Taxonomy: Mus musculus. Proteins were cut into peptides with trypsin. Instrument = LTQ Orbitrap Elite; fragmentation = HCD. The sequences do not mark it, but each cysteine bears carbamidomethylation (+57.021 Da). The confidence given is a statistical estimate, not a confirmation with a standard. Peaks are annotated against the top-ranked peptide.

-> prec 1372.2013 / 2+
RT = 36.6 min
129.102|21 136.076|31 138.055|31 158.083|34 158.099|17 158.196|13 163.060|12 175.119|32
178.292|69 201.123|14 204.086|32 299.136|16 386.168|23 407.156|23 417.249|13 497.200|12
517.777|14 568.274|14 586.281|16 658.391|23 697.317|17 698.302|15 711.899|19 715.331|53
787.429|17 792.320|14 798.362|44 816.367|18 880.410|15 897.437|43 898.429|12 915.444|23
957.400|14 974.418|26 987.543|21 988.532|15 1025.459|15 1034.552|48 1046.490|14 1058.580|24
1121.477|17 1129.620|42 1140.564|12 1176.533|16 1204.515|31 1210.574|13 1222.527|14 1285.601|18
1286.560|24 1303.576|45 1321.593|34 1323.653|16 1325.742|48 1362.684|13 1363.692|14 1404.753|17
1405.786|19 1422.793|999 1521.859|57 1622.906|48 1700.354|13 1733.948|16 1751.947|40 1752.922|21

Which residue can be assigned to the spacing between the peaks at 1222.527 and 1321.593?
The match is valine (V): gap 99.066, residue mass 99.068.

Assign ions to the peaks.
{"1422.793": "y13+", "1521.859": "y14+", "1622.906": "y15+", "1325.742": "y12+", "1303.576": "b12-H2O+", "1129.620": "y10+", "1751.947": "y16+", "1321.593": "b12+", "175.119": "y1+", "136.076": "Imm-Y", "1204.515": "b11-H2O+", "974.418": "b9-H2O+", "1058.580": "y9+", "386.168": "int PSNS", "658.391": "y5+", "407.156": "b3+", "987.543": "y8+", "711.899": "y13++", "1405.786": "y13-NH3+", "787.429": "y6+", "1121.477": "b10+", "586.281": "int PSNSSL", "1733.948": "y16-H2O+", "299.136": "int PSN", "1222.527": "b11+", "1363.692": "p-NH3++", "792.320": "b7+", "201.123": "int SL", "417.249": "y3+"}

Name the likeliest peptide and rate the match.
YDQPSNSSLETVPPVAASIEQLLER, probability 90%

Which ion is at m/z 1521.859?
Identity of m/z 1521.859: y14+ - the last 14 residues (VPPVAASIEQLLER), charge 1+.